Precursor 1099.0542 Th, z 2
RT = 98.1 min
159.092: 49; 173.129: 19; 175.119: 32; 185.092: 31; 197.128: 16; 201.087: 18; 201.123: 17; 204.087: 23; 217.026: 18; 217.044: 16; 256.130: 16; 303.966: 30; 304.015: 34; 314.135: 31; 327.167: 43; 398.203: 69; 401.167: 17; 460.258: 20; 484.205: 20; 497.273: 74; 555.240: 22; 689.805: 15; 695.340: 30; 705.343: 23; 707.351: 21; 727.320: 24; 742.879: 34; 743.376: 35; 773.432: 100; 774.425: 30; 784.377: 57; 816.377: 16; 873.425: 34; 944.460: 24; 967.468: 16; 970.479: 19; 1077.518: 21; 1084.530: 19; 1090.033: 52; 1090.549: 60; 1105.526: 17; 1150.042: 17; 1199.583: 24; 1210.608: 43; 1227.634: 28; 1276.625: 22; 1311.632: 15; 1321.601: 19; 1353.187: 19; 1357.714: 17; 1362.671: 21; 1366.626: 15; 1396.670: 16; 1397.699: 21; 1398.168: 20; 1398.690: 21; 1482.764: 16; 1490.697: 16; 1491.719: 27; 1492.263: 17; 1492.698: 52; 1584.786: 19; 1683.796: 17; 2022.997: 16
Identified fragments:
* 159.092 = imm. W
* 175.119 = y1
* 185.092 = b2
* 201.087 = internal EA
* 256.130 = b3
* 327.167 = b4
* 398.203 = b5
* 460.258 = y3
* 497.273 = b6
* 695.340 = b8-H2O
* 707.351 = y11(2+)
* 742.879 = y12(2+)
* 743.376 = y12(2+) iso1
* 773.432 = y6
* 784.377 = b9
* 1090.033 = precursor-H2O(2+)
* 1090.549 = precursor-NH3(2+)
* 1210.608 = y10-NH3
* 1227.634 = y10
* 1396.670 = y11-NH3
* 1683.796 = y14-NH3
* 2022.997 = b19
Likeliest peptide: [Acetyl]-AAAAAVSEAWPELDLAERER
Confidence: 90%
Mods: acetylation on the N-terminus | Formula: C95H149N27O33 | Calculated monoisotopic mass: 2196.0811 Da | Bonds covered: 11 of 19 | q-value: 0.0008 | Source protein: Leucine rich repeat containing 47 (LRRC47, A0AAA9TA93) | Precursor neutral mass: 2196.094 Da

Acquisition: Taxonomy: Bos taurus. Experimental condition: material: testes parenchyma. Protease used: trypsin. How were the spectra acquired? On Q Exactive, using HCD.